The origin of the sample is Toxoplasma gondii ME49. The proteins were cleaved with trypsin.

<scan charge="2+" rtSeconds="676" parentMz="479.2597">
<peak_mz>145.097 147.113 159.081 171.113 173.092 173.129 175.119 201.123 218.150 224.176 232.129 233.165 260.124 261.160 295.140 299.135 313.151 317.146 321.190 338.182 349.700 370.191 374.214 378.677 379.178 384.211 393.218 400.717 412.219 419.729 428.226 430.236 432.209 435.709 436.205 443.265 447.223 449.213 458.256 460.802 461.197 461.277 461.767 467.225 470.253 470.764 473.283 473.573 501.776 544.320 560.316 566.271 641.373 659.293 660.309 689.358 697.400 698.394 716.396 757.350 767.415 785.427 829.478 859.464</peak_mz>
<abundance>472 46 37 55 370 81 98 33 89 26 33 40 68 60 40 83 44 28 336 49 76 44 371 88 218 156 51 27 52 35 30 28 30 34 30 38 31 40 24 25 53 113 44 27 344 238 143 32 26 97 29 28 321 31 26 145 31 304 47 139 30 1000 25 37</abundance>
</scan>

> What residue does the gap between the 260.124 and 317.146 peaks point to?
The distance between the peaks is 57.022, which fits the residue mass of glycine (G), 57.021.

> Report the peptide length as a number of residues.
Number of residues: 11.

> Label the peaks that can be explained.
  145.097 a2
  171.113 internal AV
  173.092 b2
  175.119 y1
  232.129 a3
  260.124 b3
  299.135 b4-H2O
  313.151 internal ASGP
  317.146 b4
  321.190 y7++
  349.700 y8++
  374.214 y4
  384.211 y9-H2O++
  393.218 y9++
  419.729 y10-H2O++
  467.225 b6-H2O
  470.253 precursor-H2O++
  473.283 y5
  544.320 y6
  641.373 y7
  698.394 y8
  767.415 y9-H2O
  785.427 y9

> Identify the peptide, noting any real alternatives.
TASGPAVGAAR (confident)